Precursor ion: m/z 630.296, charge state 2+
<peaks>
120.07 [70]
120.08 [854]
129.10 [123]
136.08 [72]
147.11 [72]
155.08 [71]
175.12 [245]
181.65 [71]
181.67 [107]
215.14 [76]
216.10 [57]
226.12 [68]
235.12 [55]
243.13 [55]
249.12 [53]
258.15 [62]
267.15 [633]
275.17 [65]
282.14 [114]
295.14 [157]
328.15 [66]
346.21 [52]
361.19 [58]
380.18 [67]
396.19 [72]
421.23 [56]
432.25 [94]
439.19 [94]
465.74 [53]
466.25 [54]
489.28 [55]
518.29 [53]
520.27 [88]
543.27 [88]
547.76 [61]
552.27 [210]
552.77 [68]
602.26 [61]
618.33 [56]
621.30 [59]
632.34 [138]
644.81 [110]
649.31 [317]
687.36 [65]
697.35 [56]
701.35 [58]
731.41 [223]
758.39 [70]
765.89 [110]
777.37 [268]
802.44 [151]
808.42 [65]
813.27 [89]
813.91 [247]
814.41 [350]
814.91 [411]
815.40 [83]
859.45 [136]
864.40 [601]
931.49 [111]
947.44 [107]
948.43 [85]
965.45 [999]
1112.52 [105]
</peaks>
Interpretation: FFTSQC(+57.02)NSLR (firm)
Formula: C54H82N16O17S; Cleavages seen: 7 of 9; Source protein: Possible esterase LipW (lipW, P96399); Organism: Mycobacterium tuberculosis; Order taken from the database: N7-L9
Labelled peaks: 120.08 = imm F | 175.12 = y1 | 216.10 = int. SQ | 249.12 = int. FT | 267.15 = a2 | 295.14 = b2 | 380.18 = y6-H2O++ | 396.19 = b3 | 489.28 = y4 | 621.30 = precursor-H2O++ | 649.31 = y5 | 777.37 = y6 | 864.40 = y7 | 947.44 = y8-H2O | 948.43 = y8-NH3 | 965.45 = y8 | 1112.52 = y9

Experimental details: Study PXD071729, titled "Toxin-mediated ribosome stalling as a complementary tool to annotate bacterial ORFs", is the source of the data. The sample was taken from Mycobacterium tuberculosis H37Rv. Proteins were subjected to digestion with trypsin. Instrument of acquisition: Orbitrap Eclipse.